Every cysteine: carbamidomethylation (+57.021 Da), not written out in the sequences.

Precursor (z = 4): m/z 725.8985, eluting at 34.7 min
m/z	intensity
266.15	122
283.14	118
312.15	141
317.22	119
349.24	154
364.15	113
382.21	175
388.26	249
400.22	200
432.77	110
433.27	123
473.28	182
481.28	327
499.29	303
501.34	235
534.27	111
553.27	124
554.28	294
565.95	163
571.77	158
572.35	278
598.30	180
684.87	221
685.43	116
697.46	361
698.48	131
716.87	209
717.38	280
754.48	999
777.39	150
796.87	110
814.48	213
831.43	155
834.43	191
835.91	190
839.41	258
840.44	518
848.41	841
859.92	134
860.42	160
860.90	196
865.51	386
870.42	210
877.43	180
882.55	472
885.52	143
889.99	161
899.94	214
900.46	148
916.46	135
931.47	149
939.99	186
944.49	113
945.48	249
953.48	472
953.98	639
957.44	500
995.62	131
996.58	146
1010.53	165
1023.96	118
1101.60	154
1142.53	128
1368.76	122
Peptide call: TFDLMLHNDKNTPPAPLLQGPVIALGK (90%)
Mods: none
Chemical formula: C132H214N34O37S
Monoisotopic mass: 2899.5630 Da
Mass error: +0.7 ppm
Matched intensity: 38%
Bonds covered: 10 of 26
Protein match: Uncharacterized protein (MXAN_0044, Q1DG96)
Position in protein: 114-140
Order not fixed by the main ion series: T1-D3, L4-A15, P21-V22, L25-K27
Explained peaks: 266.15 -> internal PPA, 283.14 -> internal QGP, 317.22 -> y3, 349.24 -> y7++, 364.15 -> b3, 382.21 -> internal QGPV, 388.26 -> y4, 501.34 -> y5, 565.95 -> b15+++, 598.30 -> b16+++, 697.46 -> y7, 754.48 -> y8, 839.41 -> b15-H2O++, 848.41 -> b15++, 865.51 -> y9-NH3, 882.55 -> y9, 944.49 -> b17-H2O++, 953.48 -> b17++, 995.62 -> y10
Probably co-isolated: AGATVVPVDPGLSEAELVNIAR (3+, m/z 726.73): 400.22 -> b5, 473.28 -> y4, 499.29 -> b6, 572.35 -> y5, 685.43 -> y6, 814.48 -> y7, 885.52 -> y8, 1101.60 -> y10

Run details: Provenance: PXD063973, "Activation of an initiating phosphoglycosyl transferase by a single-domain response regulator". Sampled organism(s): Myxococcus xanthus DK 1622. The sample: strain: DK1622 background; material: cells. Enzymatic digestion was performed using trypsin. Mass spectrometer: Orbitrap Exploris 480. Fragmentation method: HCD.